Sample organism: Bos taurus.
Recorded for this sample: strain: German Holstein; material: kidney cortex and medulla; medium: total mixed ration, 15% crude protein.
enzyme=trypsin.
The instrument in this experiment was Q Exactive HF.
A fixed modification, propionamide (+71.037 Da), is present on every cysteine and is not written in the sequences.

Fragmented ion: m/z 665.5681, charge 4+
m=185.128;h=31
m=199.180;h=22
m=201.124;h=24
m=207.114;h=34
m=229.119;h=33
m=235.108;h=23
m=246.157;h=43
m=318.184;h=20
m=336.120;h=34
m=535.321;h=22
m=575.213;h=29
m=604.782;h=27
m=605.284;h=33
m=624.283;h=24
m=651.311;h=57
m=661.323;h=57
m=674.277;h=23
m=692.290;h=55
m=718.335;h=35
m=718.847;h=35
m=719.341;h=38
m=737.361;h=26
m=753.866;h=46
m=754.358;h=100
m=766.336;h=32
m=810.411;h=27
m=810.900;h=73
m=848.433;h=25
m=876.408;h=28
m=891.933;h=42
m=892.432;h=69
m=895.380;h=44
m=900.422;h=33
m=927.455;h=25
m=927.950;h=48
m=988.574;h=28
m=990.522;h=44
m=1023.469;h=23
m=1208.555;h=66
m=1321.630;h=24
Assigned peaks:
m/z 246.16: y2
m/z 651.31: y5
m/z 766.34: y6
m/z 895.38: y7
m/z 1023.47: y8
m/z 1208.56: y10
m/z 604.78: y10²⁺
m/z 1321.63: y11
m/z 661.32: y11²⁺
m/z 718.85: y12²⁺
m/z 754.36: y13²⁺
m/z 810.90: y14²⁺
m/z 892.43: y15²⁺
m/z 927.95: y16²⁺
m/z 692.29: b6
m/z 876.41: b8
m/z 575.21: b5-H2O
m/z 674.28: b6-H2O
m/z 185.13: internal-IA
m/z 201.12: internal-N[Deamidated]I-CO
m/z 207.11: internal-AY-CO
m/z 229.12: internal-N[Deamidated]I
m/z 235.11: internal-AY
m/z 336.12: internal-GYD
m/z 605.28: y10²⁺ isotope
Potential peptides:
1. EQGYDVIAYLAN[Deamidated]IGQKEDFEEAR, probability 90%
Modifications: deamidation on N12; Explained intensity: 70%; Cleavages seen: 13 of 22; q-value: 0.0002; Protein match: Argininosuccinate synthase (ASS1, P14568); Observed mass: 2658.243 Da; Order taken from the database: E1-V6, G14-Q15, F19-E21, A22-R23